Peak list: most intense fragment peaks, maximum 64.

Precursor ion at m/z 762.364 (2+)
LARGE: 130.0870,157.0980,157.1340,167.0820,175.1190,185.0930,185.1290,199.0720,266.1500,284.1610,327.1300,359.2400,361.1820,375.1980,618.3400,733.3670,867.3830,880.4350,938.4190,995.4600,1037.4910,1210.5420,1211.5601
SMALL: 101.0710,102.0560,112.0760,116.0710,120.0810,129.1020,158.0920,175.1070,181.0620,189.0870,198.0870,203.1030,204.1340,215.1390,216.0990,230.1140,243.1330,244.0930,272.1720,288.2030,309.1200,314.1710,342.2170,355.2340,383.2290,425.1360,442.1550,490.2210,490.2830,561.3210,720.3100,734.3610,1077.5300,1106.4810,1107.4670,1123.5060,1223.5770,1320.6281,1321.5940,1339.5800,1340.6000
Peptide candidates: {"AIESQDFDGAMALR": "very strong, 99%"}
Modified residues: none | Monoisotopic mass: 1522.7086 Da | Matched intensity: 53% | Cleavages seen: 11 of 13 | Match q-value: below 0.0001 | Taxon: Neurospora crassa | Residues whose order the peaks leave open: A1-I2, S4-Q5
Annotation: {"y1": 175.12, "y2": 288.20, "y3": 359.24, "y4": 490.28, "y5": 561.32, "y6": 618.34, "y7": 733.37, "y8": 880.44, "y9": 995.46, "y11": 1210.54, "b2": 185.13, "b3": 314.17, "y1-NH3": 158.09, "y3-NH3": 342.22, "y12-H2O": 1321.59, "a2": 157.13, "int(SQ-H2O)": 198.09, "int(IE-CO)": 215.14, "int(SQ)": 216.10, "int(IE)": 243.13, "int(QD)": 244.09, "imm. Q": 101.07, "imm. E": 102.06, "imm. F": 120.08}

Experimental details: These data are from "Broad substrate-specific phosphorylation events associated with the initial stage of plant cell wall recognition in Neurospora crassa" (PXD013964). Sample source (organism): Neurospora crassa. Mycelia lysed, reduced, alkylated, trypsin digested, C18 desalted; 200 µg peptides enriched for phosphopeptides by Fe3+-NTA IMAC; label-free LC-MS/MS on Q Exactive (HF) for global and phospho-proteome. The sample: strain: FGSC 2489; genotype: wild type; medium: Vogel's salts, pre-grown on 2% sucrose; treatment: D-galacturonic acid + L-rhamnose; dose: 1 mM each; time: 2 minute. Digest: trypsin.